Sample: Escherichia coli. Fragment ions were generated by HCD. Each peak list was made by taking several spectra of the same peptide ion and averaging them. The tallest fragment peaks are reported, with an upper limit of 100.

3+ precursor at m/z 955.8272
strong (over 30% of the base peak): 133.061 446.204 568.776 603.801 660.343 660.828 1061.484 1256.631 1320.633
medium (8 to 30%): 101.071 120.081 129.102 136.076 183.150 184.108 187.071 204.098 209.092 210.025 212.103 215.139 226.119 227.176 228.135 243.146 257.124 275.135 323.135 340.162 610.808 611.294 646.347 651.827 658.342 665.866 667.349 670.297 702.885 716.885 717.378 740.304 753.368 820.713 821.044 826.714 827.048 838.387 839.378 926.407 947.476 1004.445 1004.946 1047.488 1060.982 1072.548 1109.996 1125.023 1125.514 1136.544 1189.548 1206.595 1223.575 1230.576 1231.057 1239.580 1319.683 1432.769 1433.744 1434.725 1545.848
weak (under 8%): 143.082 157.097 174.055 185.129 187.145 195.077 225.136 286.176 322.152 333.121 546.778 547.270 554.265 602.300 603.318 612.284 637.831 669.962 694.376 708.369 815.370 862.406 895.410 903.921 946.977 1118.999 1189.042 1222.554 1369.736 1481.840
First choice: VQQM[Oxidation]IHPGVEALLLPSPISVEMSAM[Oxidation]R (tentative); VQQM[Oxidation]IHPGVEALLLPSPISVEM[Oxidation]SAMR (speculative)
The doubt is over which residue is modified.
Marked peaks, taking the likeliest candidate: 101.071 (Imm-Q), 228.135 (b2), 322.152 (y2), 547.270 (y5-CH4SO), 568.776 (y10 2+), 603.801 (b11 2+), 612.284 (y11 2+), 651.827 (b12-NH3 2+), 660.343 (b12 2+), 660.828 (y12 2+), 708.369 (b13-NH3 2+), 716.885 (b13 2+), 717.378 (b13 2+ isotope), 740.304 (y6), 753.368 (b6), 839.378 (y7), 862.406 (y8-CH4SO), 926.407 (y8), 1072.548 (y10-CH4SO), 1136.544 (y10), 1206.595 (b11), 1223.575 (y11), 1256.631 (y12-CH4SO), 1319.683 (b12), 1320.633 (y12), 1432.769 (b13), 1481.840 (b14-CH4SO), 1545.848 (b14)